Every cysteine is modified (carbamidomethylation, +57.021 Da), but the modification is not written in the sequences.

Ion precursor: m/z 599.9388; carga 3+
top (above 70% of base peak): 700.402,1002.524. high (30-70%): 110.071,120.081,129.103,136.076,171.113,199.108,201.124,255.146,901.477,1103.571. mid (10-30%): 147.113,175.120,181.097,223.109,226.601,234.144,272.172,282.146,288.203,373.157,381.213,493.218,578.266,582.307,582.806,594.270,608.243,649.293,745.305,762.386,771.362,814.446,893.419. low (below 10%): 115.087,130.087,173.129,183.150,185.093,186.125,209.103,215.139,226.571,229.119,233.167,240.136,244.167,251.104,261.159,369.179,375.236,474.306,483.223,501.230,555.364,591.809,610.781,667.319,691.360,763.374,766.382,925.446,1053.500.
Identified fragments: H immonium (110.071), Y immonium (136.076), y1 (175.120), y6^2+ (373.157), y4 (493.218), b5 (578.266), parent-NH3^3+ (594.270), y5 (608.243), y10^2+ (610.781), b6 (649.293), y6 (745.305), b7 (762.386), b8 (925.446), b9 (1053.500)
Proposed sequence: [Gln->pyro-Glu]-QELSHALYQHDSACR [firm]
Modified residues: cyclisation to pyroglutamate on the N-terminus
Calculated monoisotopic mass: 1796.7900 Da
Error: +2.5 ppm
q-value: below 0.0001
Order taken from the database: Q1-H5, S12-C14

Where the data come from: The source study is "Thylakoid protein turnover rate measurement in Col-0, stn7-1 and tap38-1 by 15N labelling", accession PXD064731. Sample organism: Arabidopsis thaliana. Conditions of this sample: strain: Col-0; genotype: wild type; treatment: 15N metabolic labelling. Protein cleavage by trypsin. Tandem mass spectra were obtained on Orbitrap Exploris 240 by means of HCD fragmentation.